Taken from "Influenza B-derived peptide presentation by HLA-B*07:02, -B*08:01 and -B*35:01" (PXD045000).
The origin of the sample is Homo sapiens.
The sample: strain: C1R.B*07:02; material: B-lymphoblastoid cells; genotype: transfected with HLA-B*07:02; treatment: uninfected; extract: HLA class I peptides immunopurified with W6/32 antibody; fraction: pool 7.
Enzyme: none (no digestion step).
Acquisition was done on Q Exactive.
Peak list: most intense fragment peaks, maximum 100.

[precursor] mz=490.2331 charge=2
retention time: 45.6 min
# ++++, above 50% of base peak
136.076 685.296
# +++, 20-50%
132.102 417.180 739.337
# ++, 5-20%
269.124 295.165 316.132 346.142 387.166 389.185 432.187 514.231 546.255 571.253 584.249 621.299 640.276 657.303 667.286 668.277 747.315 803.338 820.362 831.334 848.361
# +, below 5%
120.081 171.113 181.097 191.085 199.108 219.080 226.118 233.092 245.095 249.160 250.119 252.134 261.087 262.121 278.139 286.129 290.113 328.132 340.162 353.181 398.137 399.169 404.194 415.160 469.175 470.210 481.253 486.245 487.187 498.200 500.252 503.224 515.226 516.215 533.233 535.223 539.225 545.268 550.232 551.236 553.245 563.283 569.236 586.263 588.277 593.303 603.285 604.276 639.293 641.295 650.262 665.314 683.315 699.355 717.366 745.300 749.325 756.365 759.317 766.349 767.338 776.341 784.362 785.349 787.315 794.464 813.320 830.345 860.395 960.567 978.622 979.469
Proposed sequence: TPM(ox)APGNYL
Confidence: 0.98
Explained intensity: 69%
Bond coverage: 7 of 8
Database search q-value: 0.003
Precursor neutral mass: 978.452 Da
Fragment assignments:
Imm-Y: 136.08
b7+: 685.30
b4+: 417.18
y1+: 132.10
b6+: 571.25
b7-CH4SO+: 621.30
y2+: 295.17
b8+: 848.36
b7-H2O+: 667.29
int(PGN): 269.12
int(PM(ox)A): 316.13
a7+: 657.30
b8-NH3+: 831.33
b5+: 514.23
int(PM(ox)APGN): 584.25
a4+: 389.19
a8+: 820.36
b3+: 346.14
y5-NH3+: 546.26
int(PGNY): 432.19
b4-CH4SO+: 353.18
int(PM(ox)): 245.10
b8-CH4SO+: 784.36
b8-H2O+: 830.35
b4-H2O+: 399.17
y5+: 563.28
int(APGN): 340.16
a2+: 171.11
int(M(ox)A): 219.08
b6-H2O+: 553.25
b2+: 199.11
int(APG): 226.12
b3-H2O+: 328.13
b2-H2O+: 181.10
int(M(ox)A-CO): 191.09